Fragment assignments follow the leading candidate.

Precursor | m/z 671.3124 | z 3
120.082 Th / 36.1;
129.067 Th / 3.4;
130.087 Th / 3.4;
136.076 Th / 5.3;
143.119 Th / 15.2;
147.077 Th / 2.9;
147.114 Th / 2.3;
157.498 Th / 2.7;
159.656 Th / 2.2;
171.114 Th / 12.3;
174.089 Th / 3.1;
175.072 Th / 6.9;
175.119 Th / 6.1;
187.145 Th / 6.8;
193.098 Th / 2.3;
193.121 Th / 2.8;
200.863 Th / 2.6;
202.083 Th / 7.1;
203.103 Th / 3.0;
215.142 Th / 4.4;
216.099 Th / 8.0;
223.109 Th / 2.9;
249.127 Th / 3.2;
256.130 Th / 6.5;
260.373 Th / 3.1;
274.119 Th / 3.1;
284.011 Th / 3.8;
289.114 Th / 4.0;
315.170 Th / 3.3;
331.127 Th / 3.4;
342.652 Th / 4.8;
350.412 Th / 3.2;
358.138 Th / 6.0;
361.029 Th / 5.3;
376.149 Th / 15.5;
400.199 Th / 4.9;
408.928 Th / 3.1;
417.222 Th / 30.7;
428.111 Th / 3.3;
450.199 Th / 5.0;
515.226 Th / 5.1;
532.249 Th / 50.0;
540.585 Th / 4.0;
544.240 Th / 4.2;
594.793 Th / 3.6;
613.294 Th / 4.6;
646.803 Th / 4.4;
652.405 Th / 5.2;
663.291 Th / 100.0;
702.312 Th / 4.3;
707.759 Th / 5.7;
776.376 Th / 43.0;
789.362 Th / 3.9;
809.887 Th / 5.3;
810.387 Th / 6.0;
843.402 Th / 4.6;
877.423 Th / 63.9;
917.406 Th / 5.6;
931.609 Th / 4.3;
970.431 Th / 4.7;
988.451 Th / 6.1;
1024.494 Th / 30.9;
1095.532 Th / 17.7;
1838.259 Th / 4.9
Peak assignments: y1+ (175.119), y3+ (417.222), y4+ (532.249), y5+ (663.291), y6+ (776.376), y7+ (877.423), y8+ (1024.494), y9+ (1095.532), y17+++ (613.294), b2+ (175.072), b3+ (289.114), b4+ (376.149), b6+ (544.240), b8+ (702.312), b10+ (917.406), b11+ (988.451), y3-NH3+ (400.199), y4-NH3+ (515.226), y11-H2O++ (646.803), y15-H2O++ (809.887), y15-NH3++ (810.387), b4-H2O+ (358.138), b11-H2O+ (970.431), a2+ (147.077), int SN-CO (174.089), int TI-CO (187.145), int SN (202.083), int TI (215.142), int SQ (216.099), int SPA (256.130), immonium F (120.082)
Leading candidate: SSNSPASASQAFTIMDQNR [secure]
PTMs: none; Elemental formula: C81H130N26O32S; Calculated monoisotopic mass: 2010.9065 Da; Explained intensity: 78%; Protein: Myosin regulatory light chain 10 (MYL10, Q9BUA6); Protein positions: 82-100; Stretches of unproven order: P5-A6, S7-A8, S9-Q10, Q17-N18

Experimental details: Species: Homo sapiens. The fragmentation method was HCD.